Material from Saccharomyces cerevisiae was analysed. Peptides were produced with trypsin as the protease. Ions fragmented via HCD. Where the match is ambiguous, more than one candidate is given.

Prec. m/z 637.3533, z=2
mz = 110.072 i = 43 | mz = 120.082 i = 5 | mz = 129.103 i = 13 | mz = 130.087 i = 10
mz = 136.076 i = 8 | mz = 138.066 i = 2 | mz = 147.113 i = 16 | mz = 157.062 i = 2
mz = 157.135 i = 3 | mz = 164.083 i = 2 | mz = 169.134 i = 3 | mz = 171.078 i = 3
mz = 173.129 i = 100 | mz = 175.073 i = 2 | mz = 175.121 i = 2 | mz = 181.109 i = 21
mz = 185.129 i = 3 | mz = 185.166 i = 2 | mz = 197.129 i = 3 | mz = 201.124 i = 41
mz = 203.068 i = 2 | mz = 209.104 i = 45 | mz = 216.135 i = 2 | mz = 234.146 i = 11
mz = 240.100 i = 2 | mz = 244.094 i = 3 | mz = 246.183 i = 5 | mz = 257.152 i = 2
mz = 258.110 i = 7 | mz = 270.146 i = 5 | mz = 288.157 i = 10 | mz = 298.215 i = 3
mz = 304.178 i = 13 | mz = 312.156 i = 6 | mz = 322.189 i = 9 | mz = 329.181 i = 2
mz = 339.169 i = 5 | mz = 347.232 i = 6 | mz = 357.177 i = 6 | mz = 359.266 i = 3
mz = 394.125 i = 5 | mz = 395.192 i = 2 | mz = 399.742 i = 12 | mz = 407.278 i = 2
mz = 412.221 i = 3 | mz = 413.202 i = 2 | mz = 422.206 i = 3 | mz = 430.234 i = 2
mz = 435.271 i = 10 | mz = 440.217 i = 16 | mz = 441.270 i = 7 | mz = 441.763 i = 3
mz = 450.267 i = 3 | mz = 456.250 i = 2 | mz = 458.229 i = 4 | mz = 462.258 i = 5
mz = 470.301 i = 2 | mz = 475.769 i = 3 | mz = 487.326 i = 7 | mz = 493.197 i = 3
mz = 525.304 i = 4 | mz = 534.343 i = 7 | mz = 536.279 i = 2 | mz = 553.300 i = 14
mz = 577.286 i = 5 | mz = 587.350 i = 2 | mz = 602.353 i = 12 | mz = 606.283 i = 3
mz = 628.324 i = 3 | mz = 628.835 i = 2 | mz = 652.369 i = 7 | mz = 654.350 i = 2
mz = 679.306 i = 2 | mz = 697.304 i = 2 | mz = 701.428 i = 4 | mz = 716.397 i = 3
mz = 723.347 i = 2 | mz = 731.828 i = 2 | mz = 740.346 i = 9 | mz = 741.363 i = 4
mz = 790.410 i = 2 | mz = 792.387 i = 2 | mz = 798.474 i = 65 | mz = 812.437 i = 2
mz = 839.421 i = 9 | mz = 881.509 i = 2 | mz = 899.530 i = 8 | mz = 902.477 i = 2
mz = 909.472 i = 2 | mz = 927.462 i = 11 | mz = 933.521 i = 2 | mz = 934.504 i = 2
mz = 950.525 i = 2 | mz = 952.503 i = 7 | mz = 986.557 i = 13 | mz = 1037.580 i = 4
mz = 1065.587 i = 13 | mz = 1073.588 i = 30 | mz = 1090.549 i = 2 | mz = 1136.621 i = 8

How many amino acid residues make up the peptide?
Residue count: 12.

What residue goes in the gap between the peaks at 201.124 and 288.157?
The spacing comes out at 87.033. That corresponds to serine (S), residue mass 87.032.

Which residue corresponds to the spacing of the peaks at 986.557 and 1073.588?
A residue mass of 87.032, that of serine (S), matches the observed gap of 87.031.

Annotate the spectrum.
147.113 (y1 +K) | 246.183 (y2 +V) | 359.266 (y3 +I) | 487.326 (y4 +Q) | 602.353 (y5 +D) | 701.428 (y6 +V) | 798.474 (y7 +P) | 399.742 (y7++) | 899.530 (y8 +T) | 450.267 (y8++) | 986.557 (y9 +S) | 1073.588 (y10 +S) | 201.124 (b2 +SL) | 288.157 (b3 +S) | 129.103 (y1-H2O) | 130.087 (y1-NH3) | 470.301 (y4-NH3) | 881.509 (y8-H2O) | 270.146 (b3-H2O) | 357.177 (b4-H2O) | 458.229 (b5-H2O) | 654.350 (b7-H2O) | 173.129 (a2) | 157.062 (int. SS-H2O) | 169.134 (int. PV-CO) | 175.073 (int. SS) | 197.129 (int. PV) | 244.094 (int. DQ) | 312.156 (int. PVD) | 413.202 (int. TPVD) | 440.217 (int. PVDQ) | 456.250 (int. VDQI) | 553.300 (int. PVDQI) | 652.369 (int. PVDQIV)

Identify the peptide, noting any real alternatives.
1. SLSSTPVDQIVK (confidence 90%)
Apparently also in the isolation window: HALIVYDDLSK/2 at m/z 637.35, with 209.104 (b2) | 234.146 (y2) | 322.189 (b3) | 347.232 (y3) | 435.271 (b4) | 462.258 (y4) | 534.343 (b5) | 577.286 (y5) | 740.346 (y6) | 812.437 (b7) | 839.421 (y7) | 927.462 (b8) | 952.503 (y8) | 1065.587 (y9) | 1136.621 (y10)